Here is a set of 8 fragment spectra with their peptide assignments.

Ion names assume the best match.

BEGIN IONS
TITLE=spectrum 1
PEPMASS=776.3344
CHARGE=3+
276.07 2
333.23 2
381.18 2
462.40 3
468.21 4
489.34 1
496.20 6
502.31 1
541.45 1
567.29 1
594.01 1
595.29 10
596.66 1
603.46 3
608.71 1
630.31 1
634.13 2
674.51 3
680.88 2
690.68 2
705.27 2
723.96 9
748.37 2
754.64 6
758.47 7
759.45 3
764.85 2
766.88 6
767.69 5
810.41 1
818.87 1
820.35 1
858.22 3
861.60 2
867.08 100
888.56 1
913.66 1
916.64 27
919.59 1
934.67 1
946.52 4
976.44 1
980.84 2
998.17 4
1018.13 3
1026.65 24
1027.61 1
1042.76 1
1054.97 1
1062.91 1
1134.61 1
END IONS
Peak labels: 674.51 is y11^2, 754.64 is y12^2, 867.08 is y14^2, 916.64 is y15^2, 998.17 is y16^2, 1026.65 is y17^2, 276.07 is b2, 496.20 is b4, 595.29 is b5, 468.21 is a4
Best hit: DC[Carbamidomethyl]GYVPQC[Carbamidomethyl]PNC[Carbamidomethyl]DISLTYHK [near certain, 99%]
Error: -0.1 ppm | Bond coverage: 6 of 18 | Source protein: Replication restart protein PriA (priA, A0A0H3K881) | Measured neutral mass: 2325.981 Da

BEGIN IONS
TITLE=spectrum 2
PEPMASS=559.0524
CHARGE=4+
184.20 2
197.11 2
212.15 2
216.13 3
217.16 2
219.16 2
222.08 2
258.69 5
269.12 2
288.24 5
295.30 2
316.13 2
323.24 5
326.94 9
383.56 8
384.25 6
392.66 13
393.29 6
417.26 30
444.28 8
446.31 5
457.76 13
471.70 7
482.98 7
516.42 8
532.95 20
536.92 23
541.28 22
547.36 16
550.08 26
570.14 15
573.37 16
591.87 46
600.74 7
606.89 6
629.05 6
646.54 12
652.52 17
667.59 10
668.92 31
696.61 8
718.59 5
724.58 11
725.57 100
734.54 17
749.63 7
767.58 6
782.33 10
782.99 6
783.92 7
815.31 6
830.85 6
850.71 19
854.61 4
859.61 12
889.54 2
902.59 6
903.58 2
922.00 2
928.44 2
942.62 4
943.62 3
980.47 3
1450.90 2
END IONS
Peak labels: 288.24 is y2, 417.26 is y3, 516.42 is y4, 258.69 is y4^2, 573.37 is y5, 392.66 is y7^2, 815.31 is y14^2, 216.13 is b2, 718.59 is b6, 980.47 is b8, 668.92 is b11^2, 725.57 is b12^2, 830.85 is b14^2, 859.61 is b15^2, 767.58 is y7-NH3, 749.63 is y13-H2O^2, 854.61 is y15-H2O^2, 570.14 is y15-H2O^3, 667.59 is y17-H2O^3, 850.71 is b15-H2O^2
Best hit: SKYEPLFDKVELPNGVELR [near certain, 99%]
Error: +0.7 ppm | Bond coverage: 10 of 18 | Source protein: NADH-dependent flavin oxidoreductase (NWMN_0826, A0A0H3KBS1) | Measured neutral mass: 2232.180 Da

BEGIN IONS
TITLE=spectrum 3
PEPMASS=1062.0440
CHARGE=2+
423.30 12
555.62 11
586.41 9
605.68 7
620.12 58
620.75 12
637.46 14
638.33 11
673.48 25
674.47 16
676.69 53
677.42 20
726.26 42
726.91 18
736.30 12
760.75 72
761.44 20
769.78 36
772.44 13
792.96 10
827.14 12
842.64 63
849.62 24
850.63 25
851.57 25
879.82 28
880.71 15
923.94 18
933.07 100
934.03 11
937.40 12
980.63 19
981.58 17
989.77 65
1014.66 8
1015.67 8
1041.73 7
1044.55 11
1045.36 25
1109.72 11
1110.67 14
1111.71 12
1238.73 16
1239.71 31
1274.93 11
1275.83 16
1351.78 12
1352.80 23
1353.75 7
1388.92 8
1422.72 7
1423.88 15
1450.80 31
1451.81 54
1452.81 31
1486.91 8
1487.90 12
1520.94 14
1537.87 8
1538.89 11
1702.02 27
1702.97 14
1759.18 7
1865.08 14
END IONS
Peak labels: 423.30 is y3, 586.41 is y4, 673.48 is y5, 772.44 is y6, 1014.66 is y8, 1274.93 is y10, 1486.91 is y12, 879.82 is y14^2, 937.40 is y15^2, 637.46 is b5, 736.30 is b6, 849.62 is b7, 980.63 is b8, 1109.72 is b9, 555.62 is b9^2, 1238.73 is b10, 620.12 is b10^2, 1351.78 is b11, 676.69 is b11^2, 1450.80 is b12, 726.26 is b12^2, 1537.87 is b13, 769.78 is b13^2, 1520.94 is b13-NH3, 1422.72 is a12
Best hit: HIDRDVIMEELVSYYLK [near certain, 99%]
Error: -1.6 ppm | Bond coverage: 12 of 16 | Source protein: UPF0297 protein NWMN_1518 (NWMN_1518, A6QHF8) | Measured neutral mass: 2122.073 Da

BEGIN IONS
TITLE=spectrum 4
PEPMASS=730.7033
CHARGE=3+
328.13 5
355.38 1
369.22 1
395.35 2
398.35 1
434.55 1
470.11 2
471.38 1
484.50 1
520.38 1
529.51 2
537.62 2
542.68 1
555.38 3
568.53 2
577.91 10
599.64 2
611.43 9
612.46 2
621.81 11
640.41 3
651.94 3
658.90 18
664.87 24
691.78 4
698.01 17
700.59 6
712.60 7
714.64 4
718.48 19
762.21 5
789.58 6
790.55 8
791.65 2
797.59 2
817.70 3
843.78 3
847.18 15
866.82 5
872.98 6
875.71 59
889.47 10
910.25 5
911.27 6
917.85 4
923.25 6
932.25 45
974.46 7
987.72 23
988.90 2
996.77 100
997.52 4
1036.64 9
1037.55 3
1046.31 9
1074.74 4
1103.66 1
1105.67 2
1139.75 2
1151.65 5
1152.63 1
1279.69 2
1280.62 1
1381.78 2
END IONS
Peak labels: 395.35 is y3, 611.43 is y5, 889.47 is y7, 1036.64 is y8, 1151.65 is y9, 1279.69 is y10, 762.21 is y12^2, 847.18 is y14^2, 875.71 is y15^2, 932.25 is y16^2, 621.81 is y16^3, 996.77 is y17^2, 664.87 is y17^3, 1046.31 is y18^2, 328.13 is b3, 555.38 is b6, 577.91 is b11^2, 790.55 is b14^2, 923.25 is y16-H2O^2, 987.72 is y17-H2O^2, 658.90 is y17-H2O^3, 698.01 is y11^2 or y18^3, 612.46 is y5 isotope, 1037.55 is y8 isotope, 1152.63 is y9 isotope, 1280.62 is y10 isotope
Best hit: VVEIGGIKDKDFYDSETFK [near certain, 99%]
Error: -0.5 ppm | Bond coverage: 13 of 18 | Source protein: Chorismate synthase (aroC, A6QH17) | Measured neutral mass: 2189.088 Da

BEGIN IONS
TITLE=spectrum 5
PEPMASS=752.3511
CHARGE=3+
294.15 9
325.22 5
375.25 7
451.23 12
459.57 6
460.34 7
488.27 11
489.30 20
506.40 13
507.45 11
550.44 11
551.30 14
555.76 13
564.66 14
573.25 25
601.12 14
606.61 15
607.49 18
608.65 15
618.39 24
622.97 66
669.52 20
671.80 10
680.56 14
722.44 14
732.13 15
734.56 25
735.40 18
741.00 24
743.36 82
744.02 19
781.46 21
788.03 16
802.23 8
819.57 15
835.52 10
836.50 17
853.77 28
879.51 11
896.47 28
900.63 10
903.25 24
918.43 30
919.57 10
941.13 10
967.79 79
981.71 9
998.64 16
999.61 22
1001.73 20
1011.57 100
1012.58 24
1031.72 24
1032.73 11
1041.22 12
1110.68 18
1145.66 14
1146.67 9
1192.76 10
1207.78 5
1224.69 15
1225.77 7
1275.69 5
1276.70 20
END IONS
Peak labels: 375.25 is y3, 489.30 is y4, 618.39 is y5, 781.46 is y6, 896.47 is y7, 1011.57 is y8, 506.40 is y8^2, 1110.68 is y9, 555.76 is y9^2, 1224.69 is y10, 669.52 is y11^2, 918.43 is b8, 1145.66 is b10, 573.25 is b10^2, 622.97 is b11^2, 680.56 is b12^2, 819.57 is b14^2, 941.13 is b16^2, 1041.22 is b18^2, 802.23 is b7-NH3, 919.57 is b8 isotope, 1012.58 is y8 isotope, 1146.67 is b10 isotope, 1225.77 is y10 isotope
Best hit: YMHSNVSVLNVDDYENSIR [near certain, 99%]
Error: -0.4 ppm | Bond coverage: 10 of 18 | Source protein: Glutamyl-aminopeptidase (NWMN_2354, A0A0H3KEZ7) | Measured neutral mass: 2254.031 Da

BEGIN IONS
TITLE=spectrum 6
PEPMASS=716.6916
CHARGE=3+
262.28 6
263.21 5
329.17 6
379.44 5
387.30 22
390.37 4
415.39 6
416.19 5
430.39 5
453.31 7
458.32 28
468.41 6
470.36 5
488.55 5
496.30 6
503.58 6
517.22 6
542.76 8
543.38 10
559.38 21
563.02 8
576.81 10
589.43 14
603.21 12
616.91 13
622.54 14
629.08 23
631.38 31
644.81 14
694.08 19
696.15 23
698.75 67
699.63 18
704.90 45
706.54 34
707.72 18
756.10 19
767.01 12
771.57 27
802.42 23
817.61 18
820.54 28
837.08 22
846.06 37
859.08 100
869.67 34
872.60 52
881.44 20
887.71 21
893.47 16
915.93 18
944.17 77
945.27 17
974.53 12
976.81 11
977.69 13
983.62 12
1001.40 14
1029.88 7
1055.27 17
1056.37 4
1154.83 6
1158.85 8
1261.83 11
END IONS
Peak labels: 387.30 is y3, 458.32 is y4, 559.38 is y5, 706.54 is y6, 1261.83 is y11, 631.38 is y11^2, 329.17 is b3, 589.43 is b5, 543.38 is b10^2, 846.06 is b15^2, 881.44 is b16^2, 622.54 is y11-H2O^2, 771.57 is y14-H2O^2, 872.60 is b16-H2O^2, 837.08 is y15^2 or b15-H2O^2, 707.72 is y6 isotope
Best hit: EQAFIANIPTEEVFTAPDR [very likely, 90%]
Error: -0.2 ppm | Bond coverage: 8 of 18 | Source protein: Aminopeptidase PepS (pepS, A0A0H3K9D2) | Measured neutral mass: 2147.053 Da

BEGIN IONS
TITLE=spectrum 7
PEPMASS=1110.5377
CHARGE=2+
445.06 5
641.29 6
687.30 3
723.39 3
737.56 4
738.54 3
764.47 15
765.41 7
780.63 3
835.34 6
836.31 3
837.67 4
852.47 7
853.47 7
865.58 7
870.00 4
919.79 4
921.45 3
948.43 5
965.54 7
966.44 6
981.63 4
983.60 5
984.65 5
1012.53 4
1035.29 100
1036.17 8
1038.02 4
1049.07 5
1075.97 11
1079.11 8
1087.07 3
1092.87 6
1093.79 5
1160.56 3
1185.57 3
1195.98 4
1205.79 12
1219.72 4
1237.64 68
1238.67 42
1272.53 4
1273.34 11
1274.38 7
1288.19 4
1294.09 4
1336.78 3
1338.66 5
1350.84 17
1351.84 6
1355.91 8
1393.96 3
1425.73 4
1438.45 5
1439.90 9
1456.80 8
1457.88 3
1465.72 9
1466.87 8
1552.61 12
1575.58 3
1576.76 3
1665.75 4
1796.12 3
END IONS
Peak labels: 764.47 is y6, 865.58 is y7, 1012.53 is y8, 1237.64 is y10, 1350.84 is y11, 1465.72 is y12, 983.60 is b8, 1456.80 is b12, 1219.72 is y10-H2O, 737.56 is b6-H2O, 852.47 is b7-H2O, 965.54 is b8-H2O, 1338.66 is b11-NH3, 1439.90 is b12-NH3, 765.41 is y6 isotope, 1238.67 is y10 isotope, 1351.84 is y11 isotope, 1457.88 is b12 isotope, 1466.87 is y12 isotope
Best hit: QTYSFQDLPQFTPEIFMK [very likely, 90%]
Error: -0.0 ppm | Bond coverage: 6 of 17 | Source protein: Peptide chain release factor 3 (prfC, A6QFN0) | Measured neutral mass: 2219.061 Da

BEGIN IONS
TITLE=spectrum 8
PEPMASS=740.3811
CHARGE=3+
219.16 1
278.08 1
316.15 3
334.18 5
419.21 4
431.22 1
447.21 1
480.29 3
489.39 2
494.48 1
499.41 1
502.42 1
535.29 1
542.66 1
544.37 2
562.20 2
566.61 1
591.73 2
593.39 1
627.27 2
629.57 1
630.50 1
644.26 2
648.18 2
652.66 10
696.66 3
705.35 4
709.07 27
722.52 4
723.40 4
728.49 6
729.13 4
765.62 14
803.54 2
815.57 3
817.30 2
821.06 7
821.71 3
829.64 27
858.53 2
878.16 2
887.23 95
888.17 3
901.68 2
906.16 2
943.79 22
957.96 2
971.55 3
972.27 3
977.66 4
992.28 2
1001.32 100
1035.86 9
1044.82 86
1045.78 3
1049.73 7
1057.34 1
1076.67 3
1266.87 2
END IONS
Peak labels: 977.66 is y8, 489.39 is y8^2, 1076.67 is y9, 652.66 is y11^2, 709.07 is y12^2, 765.62 is y13^2, 829.64 is y14^2, 887.23 is y15^2, 943.79 is y16^2, 1001.32 is y17^2, 1044.82 is y18^2, 334.18 is b3, 803.54 is b7, 971.55 is b17^2, 878.16 is y15-H2O^2, 992.28 is y17-H2O^2, 1035.86 is y18-H2O^2, 316.15 is b3-H2O, 906.16 is b16-H2O^2
Best hit: MSDLDQILNLVEEAKELMK [near certain, 99%]
Error: -0.5 ppm | Bond coverage: 11 of 18 | Source protein: Acetyltransferase, GNAT family protein (NWMN_1331, A0A0H3KGF0) | Measured neutral mass: 2218.121 Da

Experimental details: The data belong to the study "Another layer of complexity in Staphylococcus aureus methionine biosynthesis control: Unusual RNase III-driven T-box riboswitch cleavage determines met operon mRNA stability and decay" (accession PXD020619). Species sampled: Staphylococcus aureus subsp. aureus str. Newman. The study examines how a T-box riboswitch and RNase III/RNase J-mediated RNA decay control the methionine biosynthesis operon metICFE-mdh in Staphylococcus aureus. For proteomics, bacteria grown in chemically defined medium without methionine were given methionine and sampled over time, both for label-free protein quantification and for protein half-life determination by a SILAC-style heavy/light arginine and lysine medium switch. Digestion protease: trypsin. Fragment m/z values are accurate only to about 0.5.